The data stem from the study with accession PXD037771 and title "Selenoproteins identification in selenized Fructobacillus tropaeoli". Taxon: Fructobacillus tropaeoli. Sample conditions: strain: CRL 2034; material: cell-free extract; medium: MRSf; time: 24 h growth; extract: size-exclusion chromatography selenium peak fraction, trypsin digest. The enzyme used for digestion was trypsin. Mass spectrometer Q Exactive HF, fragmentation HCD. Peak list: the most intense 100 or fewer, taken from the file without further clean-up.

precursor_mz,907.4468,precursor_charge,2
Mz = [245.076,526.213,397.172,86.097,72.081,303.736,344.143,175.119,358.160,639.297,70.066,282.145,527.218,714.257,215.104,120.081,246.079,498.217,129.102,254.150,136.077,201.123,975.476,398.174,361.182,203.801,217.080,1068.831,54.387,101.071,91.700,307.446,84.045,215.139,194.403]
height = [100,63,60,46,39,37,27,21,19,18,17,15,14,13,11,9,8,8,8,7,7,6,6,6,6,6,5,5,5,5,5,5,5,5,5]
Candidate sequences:
  [Gln->pyro-Glu]-QAVDELVTPMLAAMADR, probable
Modifications: cyclisation to pyroglutamate on the N-terminus
Theoretical neutral mass: 1812.8750 Da
Precursor mass error: +2.2 ppm
Intensity explained: 82%
Backbone bonds with an ion: 7 of 16
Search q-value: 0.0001
Protein: Phosphoribosylamine--glycine ligase (purD, A0A3F3H1I1)
Protein positions: 243-259
Protein's organism: Fructobacillus tropaeoli
Observed mass: 1812.879 Da
Fragment annotation:
y1 175.119
y3 361.182
y9 975.476
b3 282.145
b4 397.172
b5 526.213
b6 639.297
a1 84.045
a3 254.150
a5 498.217
int(VT) 201.123
int(VD) 215.104
int(DE-28) 217.080
int(DE) 245.076
int(VDE) 344.143
int(DEL) 358.160
imm(P) 70.066
imm(V) 72.081
imm(L/I) 86.097
imm(Q) 101.071
int(DE) M+1 246.079
b4 M+1 398.174
b5 M+1 527.218